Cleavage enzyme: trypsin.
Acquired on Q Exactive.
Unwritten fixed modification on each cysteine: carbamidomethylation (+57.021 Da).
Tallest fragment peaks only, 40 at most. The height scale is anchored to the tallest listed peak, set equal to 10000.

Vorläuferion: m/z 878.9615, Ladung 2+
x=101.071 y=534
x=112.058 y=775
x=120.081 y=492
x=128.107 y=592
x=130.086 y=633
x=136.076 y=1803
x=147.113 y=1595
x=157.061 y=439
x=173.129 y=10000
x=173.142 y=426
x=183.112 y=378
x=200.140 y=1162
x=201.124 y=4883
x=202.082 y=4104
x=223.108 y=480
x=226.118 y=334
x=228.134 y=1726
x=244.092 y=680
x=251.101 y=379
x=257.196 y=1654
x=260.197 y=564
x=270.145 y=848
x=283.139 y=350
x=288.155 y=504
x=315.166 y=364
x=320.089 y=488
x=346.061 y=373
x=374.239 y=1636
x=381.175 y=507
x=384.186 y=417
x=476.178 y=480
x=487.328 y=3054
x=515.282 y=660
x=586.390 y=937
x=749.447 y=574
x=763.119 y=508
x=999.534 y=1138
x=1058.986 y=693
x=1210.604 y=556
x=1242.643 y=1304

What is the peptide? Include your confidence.
TVSNINESYYVLNLK
Assignment confidence: 0.99

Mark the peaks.
173.13 a2+, 201.12 b2+, 202.08 SN internal, 487.33 y4+, 136.08 imm. Y, 228.13 NI internal, 374.24 y3+, 147.11 y1+, 1242.64 y10+, 200.14 NI-CO internal, 586.39 y5+, 270.15 b3-H2O+, 244.09 NE internal, 515.28 b5+, 130.09 y1-NH3+, 749.45 y6+, 260.20 y2+, 288.16 b3+, 223.11 SY-CO internal, 384.19 b4-H2O+, 251.10 SY internal, 183.11 b2-H2O+, 315.17 SNI internal

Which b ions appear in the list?
b2, b3 and b5.

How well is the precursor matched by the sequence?
Calc. m/z 878.9594, error +2.4 ppm.

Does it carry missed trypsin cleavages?
The peptide contains none.

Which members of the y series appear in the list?
y1, y2, y3, y4, y5, y6 and y10.